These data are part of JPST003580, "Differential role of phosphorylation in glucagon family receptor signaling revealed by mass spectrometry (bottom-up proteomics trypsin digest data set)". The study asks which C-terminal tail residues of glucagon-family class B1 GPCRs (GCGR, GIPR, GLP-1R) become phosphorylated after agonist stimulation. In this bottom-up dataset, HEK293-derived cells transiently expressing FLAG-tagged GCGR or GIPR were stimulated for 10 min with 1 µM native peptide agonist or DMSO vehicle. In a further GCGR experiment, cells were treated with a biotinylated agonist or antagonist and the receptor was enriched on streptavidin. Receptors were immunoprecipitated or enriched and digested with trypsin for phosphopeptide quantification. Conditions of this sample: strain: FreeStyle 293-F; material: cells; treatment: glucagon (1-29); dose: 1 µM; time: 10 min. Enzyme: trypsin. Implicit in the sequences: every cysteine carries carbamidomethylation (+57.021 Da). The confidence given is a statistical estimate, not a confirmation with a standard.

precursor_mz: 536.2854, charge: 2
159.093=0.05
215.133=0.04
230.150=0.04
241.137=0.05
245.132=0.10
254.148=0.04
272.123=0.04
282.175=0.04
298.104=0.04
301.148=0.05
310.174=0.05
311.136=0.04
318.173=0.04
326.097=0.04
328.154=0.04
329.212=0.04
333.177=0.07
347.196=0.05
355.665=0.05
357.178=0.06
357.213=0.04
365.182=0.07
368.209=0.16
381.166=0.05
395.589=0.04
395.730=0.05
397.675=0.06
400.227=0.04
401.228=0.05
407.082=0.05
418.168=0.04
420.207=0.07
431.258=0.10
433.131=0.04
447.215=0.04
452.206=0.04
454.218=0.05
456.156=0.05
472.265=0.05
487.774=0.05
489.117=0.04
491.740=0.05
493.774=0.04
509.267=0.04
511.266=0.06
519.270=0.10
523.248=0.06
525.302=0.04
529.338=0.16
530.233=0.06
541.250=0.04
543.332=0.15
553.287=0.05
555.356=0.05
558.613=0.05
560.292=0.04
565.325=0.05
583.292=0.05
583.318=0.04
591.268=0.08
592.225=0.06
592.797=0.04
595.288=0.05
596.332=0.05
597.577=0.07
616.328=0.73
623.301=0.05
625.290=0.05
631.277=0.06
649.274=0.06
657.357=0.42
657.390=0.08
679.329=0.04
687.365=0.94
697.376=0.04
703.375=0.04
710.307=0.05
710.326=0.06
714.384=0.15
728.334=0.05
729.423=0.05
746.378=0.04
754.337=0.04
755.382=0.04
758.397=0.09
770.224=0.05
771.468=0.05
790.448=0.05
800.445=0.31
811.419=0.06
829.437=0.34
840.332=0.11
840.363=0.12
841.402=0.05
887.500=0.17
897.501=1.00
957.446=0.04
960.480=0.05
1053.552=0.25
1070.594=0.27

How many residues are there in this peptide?
Peptide length = 11 residues.

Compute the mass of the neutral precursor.
1070.556 Da, found by subtracting 1.00728 from the m/z and multiplying the difference by 2.

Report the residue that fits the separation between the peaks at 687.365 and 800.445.
A residue mass of 113.084, that of leucine or isoleucine (L/I), matches the observed gap of 113.080.

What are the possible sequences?
SSPLAPVSGEK
How sure: very strong, 99%

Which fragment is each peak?
b3 at 272.123, y3 at 333.177, y4 at 420.207, y6 at 616.328, y7 at 687.365, y8 at 800.445, y9 at 897.501

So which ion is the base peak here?
At m/z 897.501: y9, corresponding to the last 9 residues (PLAPVSGEK), charge 1+.

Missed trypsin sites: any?
Zero.